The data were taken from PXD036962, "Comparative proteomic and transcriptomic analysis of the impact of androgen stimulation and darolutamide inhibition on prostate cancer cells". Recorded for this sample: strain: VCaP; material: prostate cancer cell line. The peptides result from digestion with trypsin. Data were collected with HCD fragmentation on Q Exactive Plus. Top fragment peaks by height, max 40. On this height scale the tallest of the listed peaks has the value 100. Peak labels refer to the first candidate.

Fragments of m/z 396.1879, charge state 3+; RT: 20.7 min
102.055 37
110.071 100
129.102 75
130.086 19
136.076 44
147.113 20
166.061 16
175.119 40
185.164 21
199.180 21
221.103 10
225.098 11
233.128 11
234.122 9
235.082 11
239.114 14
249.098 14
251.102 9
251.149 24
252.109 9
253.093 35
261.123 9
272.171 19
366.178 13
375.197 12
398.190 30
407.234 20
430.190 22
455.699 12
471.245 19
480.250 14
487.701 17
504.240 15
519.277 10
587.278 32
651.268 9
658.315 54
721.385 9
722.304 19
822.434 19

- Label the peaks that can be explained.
  y1 +R = 175.119 | y3 +AE = 375.197 | y4 +E = 504.240 | y5 +M[Oxidation] = 651.268 | y6 +A = 722.304 | y7++ +H = 430.190 | y8++ +D = 487.701 | b4++ = 233.128 | y5-CH4SO = 587.278 | y6-CH4SO = 658.315 | y7-CH4SO++ = 398.190 | y8-CH4SO++ = 455.699 | a2 = 185.164 | internal LDH = 366.178 | imm E = 102.055 | imm H = 110.071

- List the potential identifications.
  * VLDHAM[Oxidation]EAER (prob. 99%)

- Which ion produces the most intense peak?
  m/z 110.071 = imm H; the immonium ion of histidine.

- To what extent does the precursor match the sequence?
  From the calculated m/z, 396.1889, an error of -2.5 ppm follows.

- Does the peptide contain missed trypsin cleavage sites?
  Missed sites: 0.

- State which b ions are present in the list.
  b4.